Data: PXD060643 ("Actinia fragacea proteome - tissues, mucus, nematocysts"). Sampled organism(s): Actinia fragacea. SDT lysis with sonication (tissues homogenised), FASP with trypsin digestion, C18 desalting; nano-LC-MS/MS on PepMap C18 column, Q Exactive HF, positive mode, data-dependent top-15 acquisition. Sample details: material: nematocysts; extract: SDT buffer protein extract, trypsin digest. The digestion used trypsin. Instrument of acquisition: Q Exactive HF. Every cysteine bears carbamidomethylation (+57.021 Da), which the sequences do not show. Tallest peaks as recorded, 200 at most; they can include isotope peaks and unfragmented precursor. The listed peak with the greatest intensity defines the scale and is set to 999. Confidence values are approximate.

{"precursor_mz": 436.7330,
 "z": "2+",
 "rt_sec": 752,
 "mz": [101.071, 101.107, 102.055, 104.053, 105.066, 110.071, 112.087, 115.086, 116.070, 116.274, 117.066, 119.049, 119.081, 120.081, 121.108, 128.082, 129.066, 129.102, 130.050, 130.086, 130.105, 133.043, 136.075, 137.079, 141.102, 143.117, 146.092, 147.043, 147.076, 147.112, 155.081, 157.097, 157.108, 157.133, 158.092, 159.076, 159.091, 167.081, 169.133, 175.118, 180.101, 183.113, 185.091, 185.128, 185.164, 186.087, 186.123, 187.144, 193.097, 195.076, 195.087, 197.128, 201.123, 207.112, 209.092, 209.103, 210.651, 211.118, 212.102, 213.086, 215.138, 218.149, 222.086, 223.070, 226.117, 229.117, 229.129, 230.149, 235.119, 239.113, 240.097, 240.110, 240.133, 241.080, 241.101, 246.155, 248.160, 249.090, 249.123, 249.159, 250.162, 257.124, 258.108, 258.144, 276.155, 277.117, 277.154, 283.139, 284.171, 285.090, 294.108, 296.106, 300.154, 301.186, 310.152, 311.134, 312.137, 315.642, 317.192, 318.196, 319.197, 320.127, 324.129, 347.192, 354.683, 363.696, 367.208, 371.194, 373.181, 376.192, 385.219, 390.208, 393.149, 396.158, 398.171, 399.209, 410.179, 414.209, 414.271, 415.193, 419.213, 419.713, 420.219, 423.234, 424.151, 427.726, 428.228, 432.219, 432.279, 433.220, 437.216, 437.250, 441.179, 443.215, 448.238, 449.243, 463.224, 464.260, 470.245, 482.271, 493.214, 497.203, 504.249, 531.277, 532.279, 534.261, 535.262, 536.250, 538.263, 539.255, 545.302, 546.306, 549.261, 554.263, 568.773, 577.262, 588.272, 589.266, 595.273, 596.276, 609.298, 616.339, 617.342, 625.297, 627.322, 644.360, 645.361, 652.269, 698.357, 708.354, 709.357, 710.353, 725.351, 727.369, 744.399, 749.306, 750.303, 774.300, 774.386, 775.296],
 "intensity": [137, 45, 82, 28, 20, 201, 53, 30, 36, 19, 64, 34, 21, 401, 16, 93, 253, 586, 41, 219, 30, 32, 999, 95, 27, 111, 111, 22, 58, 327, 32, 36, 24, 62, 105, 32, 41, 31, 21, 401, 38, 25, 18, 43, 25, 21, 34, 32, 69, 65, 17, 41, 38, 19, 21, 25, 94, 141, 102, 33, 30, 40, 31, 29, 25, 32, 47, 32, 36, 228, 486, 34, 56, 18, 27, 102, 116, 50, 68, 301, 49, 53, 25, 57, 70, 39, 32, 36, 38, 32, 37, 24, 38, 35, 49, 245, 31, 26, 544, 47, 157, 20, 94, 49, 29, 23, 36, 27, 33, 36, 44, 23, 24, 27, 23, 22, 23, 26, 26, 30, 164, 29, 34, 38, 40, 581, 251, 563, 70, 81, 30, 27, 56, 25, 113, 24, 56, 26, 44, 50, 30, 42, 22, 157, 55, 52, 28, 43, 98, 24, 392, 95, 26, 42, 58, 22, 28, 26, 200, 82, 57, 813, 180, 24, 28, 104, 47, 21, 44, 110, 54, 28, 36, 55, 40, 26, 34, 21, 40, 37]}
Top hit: QQALDAAR
Assignment confidence: 99%
Mods: none; Molecular formula: C35H61N13O13; Calculated mass: 871.4512 Da; Matched intensity: 38%; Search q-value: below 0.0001; Protein: Procollagen galactosyltransferase 1-like isoform X1 (LOC116297696, A0A6P8I210); Position in protein: 139-146; Neutral mass: 871.451 Da; Order taken from the database: none
Explained peaks: 616.339 -> y6, 427.726 -> precursor-H2O++, 432.219 -> y4, 317.192 -> y3, 240.097 -> b2-NH3, 175.118 -> y1, 545.302 -> y5, 428.228 -> precursor-H2O++ 13C, 311.134 -> b3-NH3, 239.113 -> b2-H2O, 617.342 -> y6 13C, 101.071 -> a1, 158.092 -> y1-NH3, 246.155 -> y2, 538.263 -> b5-H2O, 546.306 -> y5 13C, 433.220 -> y4 13C, 609.298 -> b6-H2O, 727.369 -> y7-NH3, 257.124 -> b2, 112.087 -> immonium R-NH3, 310.152 -> b3-H2O, 318.196 -> y3 13C, 229.129 -> a2, 744.399 -> y7, 300.154 -> int. ALD, 423.234 -> b4-H2O, 312.137 -> b3-NH3 13C, 415.193 -> y4-NH3, 371.194 -> int. ALDA, 414.209 -> y4-H2O, 258.108 -> int. DAA, 157.108 -> y1-H2O, 363.696 -> y7-H2O++